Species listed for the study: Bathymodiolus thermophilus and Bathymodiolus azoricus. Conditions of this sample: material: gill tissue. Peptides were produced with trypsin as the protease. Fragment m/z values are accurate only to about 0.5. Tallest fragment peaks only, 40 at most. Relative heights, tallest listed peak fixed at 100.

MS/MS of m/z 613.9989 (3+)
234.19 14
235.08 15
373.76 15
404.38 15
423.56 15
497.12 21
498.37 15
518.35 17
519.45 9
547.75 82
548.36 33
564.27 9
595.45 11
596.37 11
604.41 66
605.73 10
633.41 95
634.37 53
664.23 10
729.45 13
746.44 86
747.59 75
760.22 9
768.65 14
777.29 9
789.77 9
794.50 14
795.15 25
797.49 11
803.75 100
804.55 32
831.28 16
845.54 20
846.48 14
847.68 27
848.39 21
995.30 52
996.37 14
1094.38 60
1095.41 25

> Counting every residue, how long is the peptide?
It contains 17 residues.

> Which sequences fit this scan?
AYALNMLAFVLDNGLSK
Confidence: highly likely, 90%
Other possibilities: nothing close

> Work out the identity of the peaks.
- y(2), 234.19
- b(2), 235.08
- y(7)++, 373.76
- y(4), 404.38
- y(8)++, 423.56
- y(9)++, 497.12
- b(9)++, 498.37
- y(5), 518.35
- b(10)++, 547.75
- b(11)-H2O++, 595.45
- b(11)++, 604.41
- y(6), 633.41
- b(6), 664.23
- y(7)-NH3, 729.45
- y(7), 746.44
- b(7), 777.29
- y(15)++, 803.75
- y(8), 845.54
- y(8) 13C, 846.48
- b(16)++, 847.68
- b(8), 848.39
- b(9), 995.30
- b(9) 13C, 996.37
- b(10), 1094.38
- b(10) 13C, 1095.41